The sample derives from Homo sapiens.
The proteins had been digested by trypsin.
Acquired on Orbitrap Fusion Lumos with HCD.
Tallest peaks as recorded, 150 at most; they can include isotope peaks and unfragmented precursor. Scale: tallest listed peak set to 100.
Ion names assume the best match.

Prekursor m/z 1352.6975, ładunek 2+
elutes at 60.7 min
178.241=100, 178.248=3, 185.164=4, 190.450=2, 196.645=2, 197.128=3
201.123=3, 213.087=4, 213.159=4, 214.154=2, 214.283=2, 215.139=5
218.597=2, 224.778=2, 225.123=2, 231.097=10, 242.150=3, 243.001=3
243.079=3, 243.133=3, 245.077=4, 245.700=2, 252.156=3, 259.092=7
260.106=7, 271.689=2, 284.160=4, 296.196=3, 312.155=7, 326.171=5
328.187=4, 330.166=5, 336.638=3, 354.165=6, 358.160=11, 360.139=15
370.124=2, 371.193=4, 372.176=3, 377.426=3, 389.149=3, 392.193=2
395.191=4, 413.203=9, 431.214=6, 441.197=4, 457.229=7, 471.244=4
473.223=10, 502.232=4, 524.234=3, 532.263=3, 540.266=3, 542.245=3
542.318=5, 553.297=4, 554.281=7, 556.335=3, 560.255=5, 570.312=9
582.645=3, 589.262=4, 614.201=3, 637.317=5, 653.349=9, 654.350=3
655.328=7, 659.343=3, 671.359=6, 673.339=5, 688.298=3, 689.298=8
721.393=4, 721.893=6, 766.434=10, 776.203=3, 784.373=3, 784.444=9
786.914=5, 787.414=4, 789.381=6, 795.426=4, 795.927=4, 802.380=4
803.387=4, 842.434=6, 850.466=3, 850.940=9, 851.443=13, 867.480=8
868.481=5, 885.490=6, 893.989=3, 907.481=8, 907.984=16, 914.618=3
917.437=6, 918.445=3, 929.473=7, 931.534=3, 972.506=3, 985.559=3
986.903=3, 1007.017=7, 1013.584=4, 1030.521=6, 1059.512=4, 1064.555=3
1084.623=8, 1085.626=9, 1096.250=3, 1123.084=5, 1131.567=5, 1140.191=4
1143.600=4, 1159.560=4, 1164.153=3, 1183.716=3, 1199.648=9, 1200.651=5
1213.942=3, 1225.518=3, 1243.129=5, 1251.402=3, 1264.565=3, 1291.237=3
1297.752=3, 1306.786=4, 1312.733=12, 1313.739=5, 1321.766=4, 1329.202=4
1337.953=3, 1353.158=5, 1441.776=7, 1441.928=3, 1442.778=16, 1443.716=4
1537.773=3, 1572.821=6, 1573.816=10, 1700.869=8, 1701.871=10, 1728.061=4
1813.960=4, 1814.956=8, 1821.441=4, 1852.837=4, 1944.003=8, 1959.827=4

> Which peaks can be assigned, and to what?
213.159 = b2 +VL, 328.187 = b3 +D, 457.229 = b4 +E, 570.312 = b5 +L, 671.359 = b6 +T, 784.444 = b7 +L, 885.490 = b8 +T, 1013.584 = b9 +K, 1084.623 = b10 +A, 1199.648 = b11 +D, 1312.733 = b12 +L, 1441.776 = b13 +E, 721.393 = b13 2+, 1572.821 = b14 +M, 786.914 = b14 2+, 1700.869 = b15 +Q, 850.940 = b15 2+, 1813.960 = b16 +I, 907.481 = b16 2+, 653.349 = b6-H2O, 766.434 = b7-H2O, 867.480 = b8-H2O, 842.434 = b15-NH3 2+, 185.164 = a2, 542.318 = a5, 312.155 = internal IES-H2O, 330.166 = internal IES, 354.165 = internal EEL-H2O, 358.160 = internal LDE, 360.139 = internal TEE, 371.193 = internal QIE, 372.176 = internal EEL, 389.149 = internal EMQ, 431.214 = internal ESLT, 471.244 = internal LDEL, 473.223 = internal LTEE, 502.232 = internal LEMQ, 654.350 = b6-H2O isotope, 721.893 = b13 2+ isotope, 787.414 = b14 2+ isotope, 851.443 = b15 2+ isotope, 868.481 = b8-H2O isotope, 907.984 = b16 2+ isotope, 1085.626 = b10 isotope, 1200.651 = b11 isotope, 1313.739 = b12 isotope, 1573.816 = b14 isotope, 1701.871 = b15 isotope

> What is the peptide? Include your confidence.
VLDELTLTKADLEMQIESLTEELA
Conf.: almost certain

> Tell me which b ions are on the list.
b2, b3, b4, b5, b6, b7, b8, b9, b10, b11, b12, b13, b14, b15 and b16.

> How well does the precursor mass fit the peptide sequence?
Error +1.1 ppm vs. calculated m/z 1352.6961.

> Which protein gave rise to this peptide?
Keratin, type I cytoskeletal 10 (KRT10, P13645), residues 258 to 281.

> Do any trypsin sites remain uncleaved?
1, located after K9.